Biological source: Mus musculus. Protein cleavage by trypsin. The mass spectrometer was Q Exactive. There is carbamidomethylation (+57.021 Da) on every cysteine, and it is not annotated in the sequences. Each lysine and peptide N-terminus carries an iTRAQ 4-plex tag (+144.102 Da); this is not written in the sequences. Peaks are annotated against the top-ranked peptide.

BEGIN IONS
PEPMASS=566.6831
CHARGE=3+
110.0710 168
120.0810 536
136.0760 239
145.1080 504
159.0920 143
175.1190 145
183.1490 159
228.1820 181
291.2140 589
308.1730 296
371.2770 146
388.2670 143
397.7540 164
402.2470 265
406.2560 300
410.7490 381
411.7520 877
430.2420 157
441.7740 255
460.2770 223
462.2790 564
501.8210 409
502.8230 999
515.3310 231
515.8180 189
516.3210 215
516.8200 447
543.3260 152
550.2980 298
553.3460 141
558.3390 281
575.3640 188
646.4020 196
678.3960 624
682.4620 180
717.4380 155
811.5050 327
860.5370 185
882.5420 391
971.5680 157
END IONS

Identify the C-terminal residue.
It is lysine (K).

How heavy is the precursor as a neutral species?
Mass (neutral) 1697.027 Da, computed as (m/z − 1.00728) × 3.

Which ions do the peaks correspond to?
145.1080 → tag ion
291.2140 → y1
371.2770 → b2
462.2790 → y3
558.3390 → y4-NH3
575.3640 → y4
646.4020 → y5
682.4620 → b5
717.4380 → y6
811.5050 → b6
882.5420 → b7

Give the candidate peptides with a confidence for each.
ILPTLEAVAALGNK
Conf.: secure, 99%

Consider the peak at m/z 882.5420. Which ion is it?
The peak at m/z 882.5420 belongs to b7, i.e. the first 7 residues (ILPTLEA), charge 1+.